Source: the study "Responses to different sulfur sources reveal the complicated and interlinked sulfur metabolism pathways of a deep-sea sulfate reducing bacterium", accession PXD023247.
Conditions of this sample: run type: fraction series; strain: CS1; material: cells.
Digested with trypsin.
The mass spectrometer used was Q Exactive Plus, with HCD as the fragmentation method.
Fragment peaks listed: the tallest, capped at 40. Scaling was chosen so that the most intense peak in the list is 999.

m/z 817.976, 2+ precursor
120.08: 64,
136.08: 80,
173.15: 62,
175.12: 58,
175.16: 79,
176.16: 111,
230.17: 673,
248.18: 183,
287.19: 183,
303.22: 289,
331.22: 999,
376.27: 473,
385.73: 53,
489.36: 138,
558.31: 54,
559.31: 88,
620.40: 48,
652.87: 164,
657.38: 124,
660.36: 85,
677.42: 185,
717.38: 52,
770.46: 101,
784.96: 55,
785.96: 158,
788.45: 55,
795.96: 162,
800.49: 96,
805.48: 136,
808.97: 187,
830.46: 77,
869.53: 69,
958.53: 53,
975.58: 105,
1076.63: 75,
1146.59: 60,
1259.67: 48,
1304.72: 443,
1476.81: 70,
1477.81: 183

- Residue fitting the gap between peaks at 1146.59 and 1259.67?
  The spacing of 113.08 matches leucine or isoleucine (L/I), whose residue mass is 113.08.

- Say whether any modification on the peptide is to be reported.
  Yes, namely a TMT 6/10/11-plex tag on the N-terminus and a TMT 6/10/11-plex tag on K11.

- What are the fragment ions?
  230.17: whole tag | 303.22: a1 | 331.22: b1 | 376.27: y1 | 489.36: y2 | 559.31: b3 | 620.40: y3 | 652.87: y10++ | 660.36: b4 | 677.42: y4 | 717.38: b5 | 788.45: y5-NH3 | 805.48: y5 | 808.97: parent-H2O++ | 830.46: b6 | 958.53: b7 | 975.58: y7 | 1076.63: y8 | 1146.59: b9 | 1259.67: b10 | 1304.72: y10

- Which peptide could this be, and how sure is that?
  [TMT6plex]-TPMTGIQGMLK[TMT6plex]
Match probability: 99%
Close rivals: n/a

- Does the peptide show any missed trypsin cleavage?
  Zero.

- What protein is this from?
  histidine kinase (E8L03_18390, A0ABX6NKW9), residues 230 to 240 (shared; other genes: 1).

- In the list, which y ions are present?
  y1, y2, y3, y4, y5, y7, y8 and y10.